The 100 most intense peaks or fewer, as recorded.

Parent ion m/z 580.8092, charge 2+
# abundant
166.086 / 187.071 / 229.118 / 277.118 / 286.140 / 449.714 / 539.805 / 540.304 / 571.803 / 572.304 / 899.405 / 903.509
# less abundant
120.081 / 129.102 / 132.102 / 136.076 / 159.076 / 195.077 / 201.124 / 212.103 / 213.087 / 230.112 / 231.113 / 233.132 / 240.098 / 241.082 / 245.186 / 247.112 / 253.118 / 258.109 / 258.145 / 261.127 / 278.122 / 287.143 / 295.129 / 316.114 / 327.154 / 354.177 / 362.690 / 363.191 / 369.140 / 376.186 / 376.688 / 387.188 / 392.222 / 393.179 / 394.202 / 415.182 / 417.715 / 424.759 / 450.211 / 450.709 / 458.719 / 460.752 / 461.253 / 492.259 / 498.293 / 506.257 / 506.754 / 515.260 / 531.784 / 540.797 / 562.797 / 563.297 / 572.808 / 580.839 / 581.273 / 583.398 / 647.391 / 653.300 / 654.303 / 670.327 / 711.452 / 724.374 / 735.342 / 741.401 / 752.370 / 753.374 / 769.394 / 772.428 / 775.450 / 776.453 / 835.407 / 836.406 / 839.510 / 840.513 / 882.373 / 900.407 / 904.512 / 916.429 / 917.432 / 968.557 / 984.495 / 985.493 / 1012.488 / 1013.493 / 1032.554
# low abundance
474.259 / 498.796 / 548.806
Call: QEQQRVM(ox)LL 0.99
Modified residues: oxidation on M7
Chemical formula: C48H85N15O16S
Theoretical neutral mass: 1159.6019 Da
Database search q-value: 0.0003
Protein: Receptor-type tyrosine-protein phosphatase epsilon (PTPRE, P23469)
Measured neutral mass: 1159.604 Da
Ion assignments: [(571.803, "prec-H2O++"), (572.304, "prec-H2O++ 13C"), (899.405, "b7-NH3"), (903.509, "y7"), (449.714, "b7-H2O++"), (752.370, "b6-NH3"), (839.510, "y7-CH4SO"), (653.300, "b5-NH3"), (775.450, "y6"), (450.211, "b7-H2O++ 13C"), (245.186, "y2"), (904.512, "y7 13C"), (900.407, "b7-NH3 13C"), (258.109, "b2"), (647.391, "y5"), (241.082, "b2-NH3"), (240.098, "b2-H2O"), (1012.488, "b8-NH3"), (369.140, "b3-NH3"), (916.429, "b7"), (230.112, "a2"), (327.154, "b5-NH3++"), (711.452, "y6-CH4SO"), (506.257, "b8-H2O++"), (753.374, "b6-NH3 13C"), (132.102, "y1"), (1032.554, "y8"), (840.513, "y7-CH4SO 13C"), (376.688, "b6-NH3++"), (458.719, "b7++"), (769.394, "b6"), (450.709, "b7-H2O++ 13C2"), (515.260, "b8++"), (1013.493, "b8-NH3 13C"), (968.557, "y8-CH4SO"), (776.453, "y6 13C"), (670.327, "b5"), (654.303, "b5-NH3 13C"), (572.808, "prec-H2O++ 13C2"), (506.754, "b8-H2O++ 13C"), (741.401, "a6"), (392.222, "y3"), (917.432, "b7 13C"), (548.806, "prec-CH4SO++")]

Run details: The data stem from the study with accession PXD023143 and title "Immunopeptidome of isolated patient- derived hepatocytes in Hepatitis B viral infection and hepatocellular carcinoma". The biological material was derived from Homo sapiens. Conditions of this sample: extract: HLA-I bound peptides (immunoprecipitation). Peptides analyzed as is, no protease digest. MS instrument: Orbitrap Fusion Lumos | fragmentation: HCD.